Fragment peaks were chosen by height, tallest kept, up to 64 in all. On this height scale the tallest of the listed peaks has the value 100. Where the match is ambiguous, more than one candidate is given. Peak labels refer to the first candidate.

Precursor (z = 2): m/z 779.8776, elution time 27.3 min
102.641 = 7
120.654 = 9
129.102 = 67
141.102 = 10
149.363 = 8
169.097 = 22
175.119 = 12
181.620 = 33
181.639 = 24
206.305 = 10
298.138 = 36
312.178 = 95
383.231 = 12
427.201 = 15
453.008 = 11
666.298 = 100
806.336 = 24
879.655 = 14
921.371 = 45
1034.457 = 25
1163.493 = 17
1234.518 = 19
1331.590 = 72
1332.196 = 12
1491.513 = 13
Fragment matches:
175.119,y1
312.178,y2
427.201,y3
806.336,y6
921.371,y7
1034.457,y8
1163.493,y9
1234.518,y10
1331.590,y11
666.298,y11++
141.102,int. PA-CO
169.097,int. PA
298.138,int. PAE
Interpretation: VKPAEIDTYDDHR
ID confidence: very high
Calculated monoisotopic mass: 1557.7423 Da
Cleavages seen: 9 of 12
Measured neutral mass: 1557.741 Da

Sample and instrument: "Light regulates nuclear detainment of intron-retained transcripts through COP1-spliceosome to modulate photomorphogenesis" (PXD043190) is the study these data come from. Species sampled: Arabidopsis thaliana. Sample details: genotype: DCS3 overexpression (HA tag); treatment: immunoprecipitation bait DCS3 (HA tag). Proteins were subjected to digestion with trypsin. Fragmentation: HCD; instrument: Orbitrap Fusion.